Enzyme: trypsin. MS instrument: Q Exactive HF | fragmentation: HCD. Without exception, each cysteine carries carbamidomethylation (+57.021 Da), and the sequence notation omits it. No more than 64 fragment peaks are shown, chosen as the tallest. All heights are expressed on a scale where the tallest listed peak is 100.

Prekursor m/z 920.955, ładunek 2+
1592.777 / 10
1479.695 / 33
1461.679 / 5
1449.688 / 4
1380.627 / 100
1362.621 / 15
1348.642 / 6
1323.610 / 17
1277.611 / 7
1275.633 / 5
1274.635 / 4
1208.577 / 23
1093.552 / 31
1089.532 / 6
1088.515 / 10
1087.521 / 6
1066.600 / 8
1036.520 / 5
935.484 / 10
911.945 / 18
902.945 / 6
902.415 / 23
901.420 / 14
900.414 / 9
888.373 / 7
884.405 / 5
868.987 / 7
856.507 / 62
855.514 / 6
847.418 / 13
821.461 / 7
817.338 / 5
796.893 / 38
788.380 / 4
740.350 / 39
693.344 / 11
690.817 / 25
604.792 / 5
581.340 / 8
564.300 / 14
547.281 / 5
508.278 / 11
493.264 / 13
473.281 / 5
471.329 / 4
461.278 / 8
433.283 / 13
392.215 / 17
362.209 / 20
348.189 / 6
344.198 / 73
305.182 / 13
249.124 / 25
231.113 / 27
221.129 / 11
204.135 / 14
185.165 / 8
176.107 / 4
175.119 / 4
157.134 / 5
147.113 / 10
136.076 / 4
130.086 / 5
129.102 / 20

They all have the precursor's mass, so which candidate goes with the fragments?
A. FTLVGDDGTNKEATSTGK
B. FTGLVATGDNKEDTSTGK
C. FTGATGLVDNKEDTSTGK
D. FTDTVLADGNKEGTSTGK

A. Matched b and y ions: 27 for A, 12 for B, 11 for C and 12 for D.

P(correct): 0.99
Explained peaks: 129.10 y1-H2O, 130.09 y1-NH3, 147.11 y1, 204.14 y2, 221.13 a2, 231.11 b2-H2O, 249.12 b2, 305.18 y3, 344.20 b3-H2O, 362.21 b3, 392.22 y4, 433.28 a4, 461.28 b4, 493.26 y5, 547.28 y11^2, 564.30 y6, 604.79 y12^2, 690.82 y14^2, 693.34 y7, 740.35 y15^2, 788.38 y16-NH3^2, 796.89 y16^2, 847.42 y17^2, 911.95 p-H2O^2, 935.48 y9, 1036.52 y10, 1093.55 y11, 1208.58 y12, 1277.61 b12, 1323.61 y13, 1348.64 b13, 1362.62 y14-H2O, 1380.63 y14, 1449.69 b14, 1461.68 y15-H2O, 1479.70 y15, 1592.78 y16